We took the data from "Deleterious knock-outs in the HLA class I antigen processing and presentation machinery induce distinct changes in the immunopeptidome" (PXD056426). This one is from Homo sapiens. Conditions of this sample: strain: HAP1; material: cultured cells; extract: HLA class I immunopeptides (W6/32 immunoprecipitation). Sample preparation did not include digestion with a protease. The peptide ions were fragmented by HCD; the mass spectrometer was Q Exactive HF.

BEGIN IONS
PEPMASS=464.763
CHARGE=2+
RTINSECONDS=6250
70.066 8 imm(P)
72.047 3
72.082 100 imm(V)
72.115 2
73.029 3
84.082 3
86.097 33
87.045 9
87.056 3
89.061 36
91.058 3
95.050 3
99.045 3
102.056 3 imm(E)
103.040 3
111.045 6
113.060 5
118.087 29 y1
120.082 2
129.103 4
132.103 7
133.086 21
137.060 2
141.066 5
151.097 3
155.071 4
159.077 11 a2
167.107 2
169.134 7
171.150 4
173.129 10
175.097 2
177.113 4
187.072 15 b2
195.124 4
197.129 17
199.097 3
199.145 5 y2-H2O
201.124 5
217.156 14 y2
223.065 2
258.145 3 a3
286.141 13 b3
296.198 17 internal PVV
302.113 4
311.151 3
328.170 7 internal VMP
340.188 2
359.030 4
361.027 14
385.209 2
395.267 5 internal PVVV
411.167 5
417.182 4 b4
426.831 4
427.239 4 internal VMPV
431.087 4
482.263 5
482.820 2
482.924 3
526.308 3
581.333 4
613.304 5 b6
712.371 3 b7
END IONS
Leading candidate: GEVMPVVVV - 0.99
Elemental formula: C42H73N9O12S | Monoisotopic mass: 927.5099 Da | Explained intensity: 46% | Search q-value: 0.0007 | From protein: U11/U12 small nuclear ribonucleoprotein 25 kDa protein (SNRNP25, Q9BV90) | Neutral mass: 927.511 Da | Order not shown by the fragments: G1-E2, P5-V6